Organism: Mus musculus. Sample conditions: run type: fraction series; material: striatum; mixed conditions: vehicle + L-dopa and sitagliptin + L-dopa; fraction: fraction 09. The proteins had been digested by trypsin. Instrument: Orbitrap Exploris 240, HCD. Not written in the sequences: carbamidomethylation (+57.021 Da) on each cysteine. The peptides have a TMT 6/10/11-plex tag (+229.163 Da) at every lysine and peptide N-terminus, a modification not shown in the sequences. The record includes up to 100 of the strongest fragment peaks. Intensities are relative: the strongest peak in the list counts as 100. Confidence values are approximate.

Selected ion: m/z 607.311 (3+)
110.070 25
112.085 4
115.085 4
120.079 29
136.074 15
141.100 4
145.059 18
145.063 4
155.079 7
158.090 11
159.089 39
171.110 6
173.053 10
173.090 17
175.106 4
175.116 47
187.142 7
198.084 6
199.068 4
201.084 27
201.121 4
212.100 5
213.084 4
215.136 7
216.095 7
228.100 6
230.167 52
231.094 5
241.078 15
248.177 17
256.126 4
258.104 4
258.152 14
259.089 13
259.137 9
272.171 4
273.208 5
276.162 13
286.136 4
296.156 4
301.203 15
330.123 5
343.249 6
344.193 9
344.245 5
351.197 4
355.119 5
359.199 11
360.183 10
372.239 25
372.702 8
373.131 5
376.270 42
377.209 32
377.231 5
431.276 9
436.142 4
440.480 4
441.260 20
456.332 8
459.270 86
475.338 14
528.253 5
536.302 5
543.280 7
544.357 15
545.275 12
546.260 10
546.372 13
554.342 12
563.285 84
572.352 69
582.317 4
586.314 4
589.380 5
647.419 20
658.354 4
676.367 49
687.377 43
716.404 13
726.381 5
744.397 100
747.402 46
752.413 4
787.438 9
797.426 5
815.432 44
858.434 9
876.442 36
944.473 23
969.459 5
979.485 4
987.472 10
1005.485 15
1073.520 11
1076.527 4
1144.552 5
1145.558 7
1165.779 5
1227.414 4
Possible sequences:
#1 AASLDGAEEALWTTR, 0.99
Molecular formula: C76[13C]4H127N20[15N]O27 | Matched intensity: 76% | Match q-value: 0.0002 | From protein: Long-chain-fatty-acid--CoA ligase ACSBG1 (Acsbg1, Q99PU5) | Protein positions: 68-82 | Neutral mass: 1818.911 Da | Residues the ladder does not order: none
Peak identities: imm R-17 at 112.085 | int DG-28 at 145.059 | y1-17 at 158.090 | imm W at 159.089 | int DG at 173.053 | int AE-28 at 173.090 | y1 at 175.116 | int AE at 201.084 | int SL at 201.121 | whole tag at 230.167 | int EE-28 at 231.094 | int EE-18 at 241.078 | int GAE at 258.104 | y2-18 at 258.152 | int EE at 259.089 | y2-17 at 259.137 | a1 at 273.208 | y2 at 276.162 | int LDG at 286.136 | b1 at 301.203 | int AEE at 330.123 | a2 at 344.245 | y3-18 at 359.199 | y3-17 at 360.183 | b2 at 372.239 | int DGAE at 373.131 | y3 at 377.209 | a3 at 431.276 | b3-18 at 441.260 | b3 at 459.270 | a4 at 544.357 | y4-18 at 545.275 | y4-17 at 546.260 | b4-18 at 554.342 | y4 at 563.285 | b4 at 572.352 | y5-18 at 658.354 | y5 at 676.367 | b5 at 687.377 | a6 at 716.404 | b6-18 at 726.381 | b6 at 744.397 | y6 at 747.402 | a7 at 787.438 | b7-18 at 797.426 | b7 at 815.432 | y7-18 at 858.434 | y7 at 876.442 | b8 at 944.473 | y8-18 at 987.472 | y8 at 1005.485 | b9 at 1073.520 | y9 at 1076.527 | b10 at 1144.552 | b10 iso1 at 1145.558